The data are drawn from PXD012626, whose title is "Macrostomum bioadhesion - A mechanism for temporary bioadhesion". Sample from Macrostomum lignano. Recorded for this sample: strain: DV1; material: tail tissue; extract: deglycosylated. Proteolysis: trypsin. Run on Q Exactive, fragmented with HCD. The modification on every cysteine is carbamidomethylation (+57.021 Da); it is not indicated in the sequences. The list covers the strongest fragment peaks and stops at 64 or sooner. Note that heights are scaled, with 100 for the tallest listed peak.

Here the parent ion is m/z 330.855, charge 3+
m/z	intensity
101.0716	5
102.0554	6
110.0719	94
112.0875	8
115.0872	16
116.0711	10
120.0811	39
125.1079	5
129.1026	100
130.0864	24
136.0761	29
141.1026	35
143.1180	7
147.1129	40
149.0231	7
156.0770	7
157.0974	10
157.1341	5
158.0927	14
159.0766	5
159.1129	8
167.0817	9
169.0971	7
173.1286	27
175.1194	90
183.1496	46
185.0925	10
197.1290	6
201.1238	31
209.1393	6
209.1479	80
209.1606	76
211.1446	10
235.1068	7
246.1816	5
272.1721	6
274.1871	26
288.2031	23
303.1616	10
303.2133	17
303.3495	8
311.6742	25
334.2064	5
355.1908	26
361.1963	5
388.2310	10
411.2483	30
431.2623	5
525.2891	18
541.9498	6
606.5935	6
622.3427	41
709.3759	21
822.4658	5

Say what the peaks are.
175.1194 is y1; 274.1871 is y2; 411.2483 is y3; 525.2891 is y4; 622.3427 is y5; 311.6742 is y5++; 709.3759 is y6; 355.1908 is y6++; 822.4658 is y7; 169.0971 is b2; 158.0927 is y1-NH3; 303.1616 is y5-NH3++; 141.1026 is a2; 110.0719 is imm. H; 112.0875 is imm. R-NH3

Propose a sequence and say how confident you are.
APLSPNHVR (prob. 0.99)